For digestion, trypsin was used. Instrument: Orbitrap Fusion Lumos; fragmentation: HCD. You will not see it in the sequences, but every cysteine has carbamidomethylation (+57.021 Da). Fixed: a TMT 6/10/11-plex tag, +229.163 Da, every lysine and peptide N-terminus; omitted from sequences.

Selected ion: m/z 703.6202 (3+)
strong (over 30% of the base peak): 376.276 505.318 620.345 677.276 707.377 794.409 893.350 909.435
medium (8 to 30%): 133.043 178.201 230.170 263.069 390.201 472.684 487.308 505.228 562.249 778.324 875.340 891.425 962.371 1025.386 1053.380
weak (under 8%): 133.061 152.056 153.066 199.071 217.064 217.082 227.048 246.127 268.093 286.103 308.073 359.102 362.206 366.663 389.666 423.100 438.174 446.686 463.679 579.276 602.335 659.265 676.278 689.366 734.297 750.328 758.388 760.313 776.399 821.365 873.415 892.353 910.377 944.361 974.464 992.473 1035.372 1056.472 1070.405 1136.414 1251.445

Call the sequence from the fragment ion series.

Given a precursor m/z of 703.6202 and a charge of 3+, the neutral mass equals 2107.839 Da.

We read the y series from the C-terminus, starting from water plus a proton (19.018):
y1 376.276: +357.258 = K(+229.16)
y2 505.318: +129.042 = E
y3 620.345: +115.027 = D
y4 707.377: +87.032 = S
y5 794.409: +87.032 = S
y6 909.435: +115.026 = D
y7 1056.472: +147.037 = M(+15.99)
Gap from the last y ion to MH+: 1052.37 = a gap of unknown composition

Beginning at a proton (1.007), read the b ions from the N-terminus:
b1 390.201: +389.194 = C(+57.02) with the terminal +229.16
b2 505.228: +115.027 = D
b3 562.249: +57.021 = G
b4 677.276: +115.027 = D
b5 778.324: +101.048 = T
b6 893.350: +115.026 = D
b7 1053.380: +160.030 = C(+57.02)

Record: peptide CDGDTDCM[Oxidation]DSSDEK, matched; mass 2107.839 Da, calculated.

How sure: 0.99
Assigned peaks: 376.276 y(1); 505.318 y(2); 620.345 y(3); 707.377 y(4); 794.409 y(5); 909.435 y(6); 1056.472 y(7); 390.201 b(1); 505.228 b(2); 562.249 b(3); 677.276 b(4); 778.324 b(5); 893.350 b(6); 1053.380 b(7); 487.308 y(2)-H2O; 602.335 y(3)-H2O; 689.366 y(4)-H2O; 776.399 y(5)-H2O; 891.425 y(6)-H2O; 992.473 y(7)-CH4SO; 659.265 b(4)-H2O; 760.313 b(5)-H2O; 875.340 b(6)-H2O; 1035.372 b(7)-H2O; 1136.414 b(8)-CH4SO; 1251.445 b(9)-CH4SO; 362.206 a(1); 750.328 a(5); 1025.386 a(7); 199.071 int. DT-H2O; 217.082 int. DT; 263.069 int. M[Oxidation]D; 308.073 int. CM[Oxidation]; 423.100 int. DCM[Oxidation]; 133.043 imm(C(cam)); 230.170 tag ion